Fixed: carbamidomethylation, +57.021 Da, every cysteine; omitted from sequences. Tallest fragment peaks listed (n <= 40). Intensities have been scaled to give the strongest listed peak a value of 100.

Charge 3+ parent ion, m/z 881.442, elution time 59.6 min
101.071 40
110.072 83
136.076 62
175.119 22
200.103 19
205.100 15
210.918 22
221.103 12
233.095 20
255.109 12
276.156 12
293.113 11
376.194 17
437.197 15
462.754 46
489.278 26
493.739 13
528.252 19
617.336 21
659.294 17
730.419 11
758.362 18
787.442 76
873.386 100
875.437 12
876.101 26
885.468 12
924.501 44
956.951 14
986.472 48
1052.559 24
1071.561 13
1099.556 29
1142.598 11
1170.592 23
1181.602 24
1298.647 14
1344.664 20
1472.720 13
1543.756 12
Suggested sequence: DRGQAMVDLLAQYEQHGLQLNSR (very strong)
Modified residues: none
Elemental formula: C111H180N36O37S
Calculated mass: 2641.3031 Da
Share of listed intensity explained: 90%
Protein match: Nitrate reductase molybdenum cofactor assembly chaperone NarJ (narJ, P0AF27)
Position in protein: 86-108
Species: Escherichia coli
Residues the ladder does not order: D1-A5, N21-S22
Peak assignments:
- 873.39: b8
- 110.07: H immonium
- 787.44: y7
- 136.08: Y immonium
- 986.47: b9
- 462.75: y8^2
- 924.50: y8
- 101.07: Q immonium
- 1099.56: b10
- 489.28: y4
- 1052.56: y9
- 1181.60: y10
- 1170.59: b11
- 175.12: y1
- 617.34: y5
- 1344.66: y11
- 528.25: b5
- 200.10: int(QA)
- 758.36: b7
- 659.29: b6
- 376.19: y3
- 437.20: b8^2
- 1298.65: b12
- 956.95: b17^2
- 493.74: b9^2
- 1071.56: a10
- 1472.72: y12
- 885.47: y15^2
- 1543.76: y13
- 255.11: b2-NH3
- 875.44: precursor-H2O^3
- 730.42: y6
- 1142.60: a11
- 293.11: int(YE)

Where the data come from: Sample from Escherichia coli. The sample: strain: K-12 BW25113; material: cell lysate (soluble high molecular weight proteome); treatment: crosslinked with disuccinimidyl suberate; extract: SEC fractions pooled, SCX and hSAX fractionation; fraction: SCX 18, hSAX 10. Proteolysis was carried out with trypsin. The mass spectrometer used for acquisition was Q Exactive.